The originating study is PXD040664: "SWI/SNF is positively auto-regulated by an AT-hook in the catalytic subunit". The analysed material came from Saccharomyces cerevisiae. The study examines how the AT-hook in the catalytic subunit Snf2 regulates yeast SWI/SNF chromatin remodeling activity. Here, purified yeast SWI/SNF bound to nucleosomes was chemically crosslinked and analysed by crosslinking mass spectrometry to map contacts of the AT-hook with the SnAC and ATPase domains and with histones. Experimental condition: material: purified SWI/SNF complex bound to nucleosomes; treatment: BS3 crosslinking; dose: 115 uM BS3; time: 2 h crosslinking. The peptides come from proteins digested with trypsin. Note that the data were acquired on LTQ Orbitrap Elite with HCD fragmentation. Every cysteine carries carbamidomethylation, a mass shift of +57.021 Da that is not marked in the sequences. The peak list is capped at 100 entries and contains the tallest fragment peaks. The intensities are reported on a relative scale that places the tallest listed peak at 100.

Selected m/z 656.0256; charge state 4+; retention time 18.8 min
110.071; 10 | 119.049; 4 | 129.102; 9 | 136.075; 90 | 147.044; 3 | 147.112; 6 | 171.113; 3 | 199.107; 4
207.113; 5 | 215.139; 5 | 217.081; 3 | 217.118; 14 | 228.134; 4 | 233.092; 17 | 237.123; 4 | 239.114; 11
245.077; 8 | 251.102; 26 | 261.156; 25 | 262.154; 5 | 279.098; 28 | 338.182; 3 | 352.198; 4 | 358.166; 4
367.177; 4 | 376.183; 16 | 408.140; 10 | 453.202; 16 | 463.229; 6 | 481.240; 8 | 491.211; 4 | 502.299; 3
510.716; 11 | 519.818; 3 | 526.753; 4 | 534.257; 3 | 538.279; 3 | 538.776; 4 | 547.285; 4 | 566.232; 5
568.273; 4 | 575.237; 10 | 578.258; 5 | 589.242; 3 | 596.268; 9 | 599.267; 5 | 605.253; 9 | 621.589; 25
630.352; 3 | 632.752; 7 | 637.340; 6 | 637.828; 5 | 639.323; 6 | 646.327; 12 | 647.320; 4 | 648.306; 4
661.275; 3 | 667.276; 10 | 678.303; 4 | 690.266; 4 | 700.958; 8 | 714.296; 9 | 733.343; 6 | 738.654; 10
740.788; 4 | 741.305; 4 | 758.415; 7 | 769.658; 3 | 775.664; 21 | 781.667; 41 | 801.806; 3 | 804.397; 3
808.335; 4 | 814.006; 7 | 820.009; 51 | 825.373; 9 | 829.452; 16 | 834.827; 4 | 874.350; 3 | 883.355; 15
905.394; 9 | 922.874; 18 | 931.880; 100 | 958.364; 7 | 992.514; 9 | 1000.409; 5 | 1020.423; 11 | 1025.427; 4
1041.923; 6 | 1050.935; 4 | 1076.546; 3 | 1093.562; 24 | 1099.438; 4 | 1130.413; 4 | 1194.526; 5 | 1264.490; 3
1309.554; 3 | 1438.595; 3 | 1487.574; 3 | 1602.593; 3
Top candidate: YDEITHPPSTTDDEN[Deamidated]GDKNDN[Deamidated]GGK - 0.99
Mods: deamidation on N15 and deamidation on N21; Chemical formula: C106H157N29O49; Backbone bonds with an ion: 20 of 23; Taxon: Saccharomyces cerevisiae; Order not shown by the fragments: S9-T10, G16-D17
Labelled peaks:
ion	m/z
y1	147.112
y3	261.156
y4	376.183
y5	491.211
y6	605.253
y7	733.343
y7²⁺	367.177
y9	905.394
y9²⁺	453.202
y10	1020.423
y10²⁺	510.716
y11²⁺	575.237
y12	1264.490
y12²⁺	632.752
y13²⁺	690.266
y14²⁺	740.788
y16²⁺	834.827
y17²⁺	883.355
y17³⁺	589.242
y18²⁺	931.880
y18³⁺	621.589
y19²⁺	1000.409
y19³⁺	667.276
y20²⁺	1050.935
y20³⁺	700.958
y21³⁺	738.654
y22³⁺	781.667
y23³⁺	820.009
b2	279.098
b3	408.140
y1-H2O	129.102
y11-H2O²⁺	566.232
y17-H2O²⁺	874.350
y18-H2O²⁺	922.874
y20-H2O²⁺	1041.923
a2	251.102
internal-IT	215.139
internal-TD	217.081
internal-TH	239.114
internal-DE	245.077
internal-ITH	352.198
internal-EITH	481.240
internal-PPSTTD	599.267
immonium H	110.071
immonium Y	136.075